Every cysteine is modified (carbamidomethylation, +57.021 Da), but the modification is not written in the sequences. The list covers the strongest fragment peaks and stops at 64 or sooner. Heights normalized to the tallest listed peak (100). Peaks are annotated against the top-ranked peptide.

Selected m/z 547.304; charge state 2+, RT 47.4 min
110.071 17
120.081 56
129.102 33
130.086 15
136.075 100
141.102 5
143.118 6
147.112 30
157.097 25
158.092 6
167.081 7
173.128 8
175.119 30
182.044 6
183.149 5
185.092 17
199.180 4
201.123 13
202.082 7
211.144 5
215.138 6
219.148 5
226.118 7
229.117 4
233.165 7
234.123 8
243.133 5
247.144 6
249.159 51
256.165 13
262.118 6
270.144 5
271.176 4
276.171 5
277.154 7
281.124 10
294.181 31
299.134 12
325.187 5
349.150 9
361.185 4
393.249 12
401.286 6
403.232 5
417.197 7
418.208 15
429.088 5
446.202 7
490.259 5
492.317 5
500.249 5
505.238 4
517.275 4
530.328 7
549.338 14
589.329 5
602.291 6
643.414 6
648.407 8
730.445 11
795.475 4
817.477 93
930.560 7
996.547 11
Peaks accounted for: 147.11 (y1 +K); 294.18 (y2 +F); 393.25 (y3 +V); 492.32 (y4 +V); 549.34 (y5 +G); 648.41 (y6 +V); 795.48 (y7 +F); 996.55 (y9 +SN); 185.09 (b2 +PS); 299.13 (b3 +N); 446.20 (b4 +F); 602.29 (b6 +VG); 129.10 (y1-H2O); 130.09 (y1-NH3); 276.17 (y2-H2O); 277.15 (y2-NH3); 490.26 (y9-NH3^2); 167.08 (b2-H2O); 281.12 (b3-H2O); 157.10 (a2); 418.21 (a4); 256.17 (int(VGV)); 349.15 (int(SNF)); 361.19 (int(NFV)); 403.23 (int(FVGV)); 120.08 (immonium F)
Peptide: PSNFVGVVFK (99%)
Molecular formula: C53H80N12O13
Matched intensity: 43%
Bond coverage: 9 of 9
Protein match: Cholesterol transporter ABCA5 (ABCA5, Q8WWZ7)
Position in protein: 123-132
Organism: Homo sapiens

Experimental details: The sample derives from Homo sapiens. Recorded for this sample: clinical group: histologically normal; time: fetal; material: brain; extract: SDS-PAGE gel protein fractionation; method: gel fractionation, LTQ Orbitrap Velos; fraction: 03. Peptides were generated by digestion with trypsin. Precursor fragmentation: HCD.